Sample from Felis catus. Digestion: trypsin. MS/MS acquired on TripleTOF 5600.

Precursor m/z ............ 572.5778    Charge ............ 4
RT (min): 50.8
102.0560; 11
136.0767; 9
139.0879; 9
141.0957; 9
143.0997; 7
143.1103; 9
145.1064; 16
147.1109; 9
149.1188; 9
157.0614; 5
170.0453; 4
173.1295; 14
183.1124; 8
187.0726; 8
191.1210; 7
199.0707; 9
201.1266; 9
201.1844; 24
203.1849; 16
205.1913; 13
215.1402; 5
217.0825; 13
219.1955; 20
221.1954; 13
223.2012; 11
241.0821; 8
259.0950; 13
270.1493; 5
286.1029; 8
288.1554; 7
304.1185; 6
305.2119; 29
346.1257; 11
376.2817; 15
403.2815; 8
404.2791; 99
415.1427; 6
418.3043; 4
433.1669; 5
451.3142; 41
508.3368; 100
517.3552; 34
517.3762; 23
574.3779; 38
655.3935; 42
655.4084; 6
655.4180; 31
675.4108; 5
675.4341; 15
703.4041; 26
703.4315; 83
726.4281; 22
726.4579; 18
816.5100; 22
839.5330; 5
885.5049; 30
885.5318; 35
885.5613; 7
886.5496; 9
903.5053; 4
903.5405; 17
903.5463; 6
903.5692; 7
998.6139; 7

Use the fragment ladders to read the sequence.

The uncharged mass of the precursor at m/z 572.5778 (4+) is 2286.282 Da.

From a start of water plus a proton (19.018), the y ions read from the C-terminal end:
y1 451.3142: +432.2964 = K(+304.21)
y2 508.3368: +57.0226 = G
y3 655.4084: +147.0716 = F
y4 726.4579: +71.0495 = A
y5 839.5330: +113.0751 = L/I
From the end of the y ladder to the whole peptide (MH+): 1447.76 = residues not identified by this step

b ions in order from the N-terminus, measured from a proton (1.007):
b1 404.2791: +403.2718 = V with the terminal +304.21
b2 517.3552: +113.0761 = L/I
b3 574.3779: +57.0227 = G
b4 703.4315: +129.0536 = E
b5 816.5100: +113.0785 = L/I
b6 903.5463: +87.0363 = S

From b 903.5463, y 839.5330 and the neutral mass: 545.22 = residues not identified by this step

Together the steps give (+304.21)-VLGELS[gap 545.22]LAFGK(+304.21), with each open stretch written as its mass. Leu and Ile weigh the same, so both are written L.

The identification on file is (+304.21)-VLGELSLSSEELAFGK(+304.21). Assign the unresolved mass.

LSSEE weighs 545.233, for the gap of 545.22.
Whole peptide: calculated 2286.293 Da, measured 2286.282.

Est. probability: 0.99
Marked peaks: 102.0560 [imm E], 187.0726 [int(GE)], 199.0707 [int(SE-H2O)], 217.0825 [int(SE)], 288.1554 [int(SLS)], 305.2119 [whole tag], 346.1257 [int(SEE)], 376.2817 [a1], 404.2791 [b1], 451.3142 [y1], 508.3368 [y2], 517.3552 [b2], 574.3779 [b3], 655.4084 [y3], 675.4341 [a4], 703.4315 [b4], 726.4579 [y4], 816.5100 [b5], 839.5330 [y5], 885.5318 [b6-H2O], 903.5463 [b6], 998.6139 [b7-H2O]